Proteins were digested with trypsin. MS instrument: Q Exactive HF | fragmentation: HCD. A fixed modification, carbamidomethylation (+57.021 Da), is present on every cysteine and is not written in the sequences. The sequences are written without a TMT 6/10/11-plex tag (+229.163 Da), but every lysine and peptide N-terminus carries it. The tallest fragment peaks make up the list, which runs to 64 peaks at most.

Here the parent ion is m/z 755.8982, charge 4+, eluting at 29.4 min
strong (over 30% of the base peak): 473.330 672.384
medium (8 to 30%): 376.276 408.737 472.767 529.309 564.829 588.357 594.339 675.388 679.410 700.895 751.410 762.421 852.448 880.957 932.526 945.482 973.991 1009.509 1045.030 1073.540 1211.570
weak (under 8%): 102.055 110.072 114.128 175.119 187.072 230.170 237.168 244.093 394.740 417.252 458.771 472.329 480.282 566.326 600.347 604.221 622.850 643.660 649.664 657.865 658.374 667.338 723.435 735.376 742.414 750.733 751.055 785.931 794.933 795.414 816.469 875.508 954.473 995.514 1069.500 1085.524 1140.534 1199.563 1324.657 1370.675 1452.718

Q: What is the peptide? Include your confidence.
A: QKEDVEGVGTSDGEGAAGLSSDPK
Est. probability: 0.99

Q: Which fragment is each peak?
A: 102.06 = imm(E), 187.07 = internal-EG, 230.17 = cleaved tag, 237.17 = y2^2, 244.09 = internal-GEG, 376.28 = y1, 473.33 = y2, 480.28 = b4^2, 588.36 = y3, 594.34 = b6^2, 622.85 = b7^2, 672.38 = b8^2, 675.39 = y4, 700.90 = b9^2, 742.41 = b10-H2O^2, 762.42 = y5, 785.93 = b11-H2O^2, 794.93 = b11^2, 852.45 = b12^2, 875.51 = y6, 880.96 = b13^2, 932.53 = y7, 945.48 = b14^2, 973.99 = b15^2, 1009.51 = b16^2, 1045.03 = b17^2, 1073.54 = b18^2

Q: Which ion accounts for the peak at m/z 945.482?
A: The ion observed at m/z 945.482 is b14^2. It represents the first 14 residues (QKEDVEGVGTSDGE), charge 2+.

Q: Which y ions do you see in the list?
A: y1, y2, y3, y4, y5, y6 and y7.

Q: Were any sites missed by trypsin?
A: Missed sites: 1, after K2.